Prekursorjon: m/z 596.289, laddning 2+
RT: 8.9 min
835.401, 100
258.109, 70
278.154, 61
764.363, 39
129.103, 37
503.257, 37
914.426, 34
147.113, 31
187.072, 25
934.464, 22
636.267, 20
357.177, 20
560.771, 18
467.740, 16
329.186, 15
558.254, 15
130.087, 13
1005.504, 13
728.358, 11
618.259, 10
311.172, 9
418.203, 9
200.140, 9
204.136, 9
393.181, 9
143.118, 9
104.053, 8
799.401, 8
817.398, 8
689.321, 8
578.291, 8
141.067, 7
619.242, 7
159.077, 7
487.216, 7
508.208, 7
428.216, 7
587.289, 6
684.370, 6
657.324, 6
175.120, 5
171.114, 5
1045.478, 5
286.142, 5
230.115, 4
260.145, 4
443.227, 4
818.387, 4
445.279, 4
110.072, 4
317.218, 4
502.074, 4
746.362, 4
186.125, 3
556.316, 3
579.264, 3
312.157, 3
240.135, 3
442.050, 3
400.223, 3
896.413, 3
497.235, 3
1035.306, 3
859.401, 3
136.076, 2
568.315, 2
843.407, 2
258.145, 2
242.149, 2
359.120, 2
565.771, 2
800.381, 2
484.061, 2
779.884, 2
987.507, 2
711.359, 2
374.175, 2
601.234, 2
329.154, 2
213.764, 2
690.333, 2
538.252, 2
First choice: ADAVAKQDDMK - 99%
PTMs: none; Calculated mass: 1190.5601 Da; Matched intensity: 82%; Bonds covered: 10 of 10; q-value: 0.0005; Specificity: one end was not made by the enzyme; Order taken from the database: none
Matched peaks:
835.40 → y(7)
258.11 → b(3)
278.15 → y(2)
764.36 → y(6)
129.10 → y(1)-H2O
503.26 → y(9)(2+)
914.43 → b(9)
147.11 → y(1)
187.07 → b(2)
934.46 → y(8)
636.27 → y(5)
357.18 → b(4)
560.77 → y(10)(2+)
467.74 → y(8)(2+)
329.19 → a(4)
130.09 → y(1)-NH3
1005.50 → y(9)
618.26 → y(5)-H2O
418.20 → y(7)(2+)
200.14 → int. AK
393.18 → y(3)
143.12 → int. AV-CO
104.05 → M immonium
799.40 → b(8)
817.40 → y(7)-H2O
619.24 → y(5)-NH3
159.08 → a(2)
487.22 → int. KQDD
508.21 → y(4)
428.22 → b(5)
587.29 → parent-H2O(2+)
684.37 → b(7)
171.11 → int. AV
286.14 → int. DAV
230.12 → a(3)
260.15 → y(2)-H2O
443.23 → int. AKQD
556.32 → b(6)
400.22 → a(5)
896.41 → b(9)-H2O
242.15 → int. AVA
359.12 → int. QDD
374.18 → y(6)-NH3(2+)

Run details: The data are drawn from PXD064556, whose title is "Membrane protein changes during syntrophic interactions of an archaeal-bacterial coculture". Species in the dataset: Nitratidesulfovibrio vulgaris str. Hildenborough and Methanococcus maripaludis S2. Sample details: material: whole cells; medium: CCMA medium, anaerobic, 37 °C; time: stationary phase. Digestion: trypsin. Data were collected with HCD fragmentation on Orbitrap Exploris 480.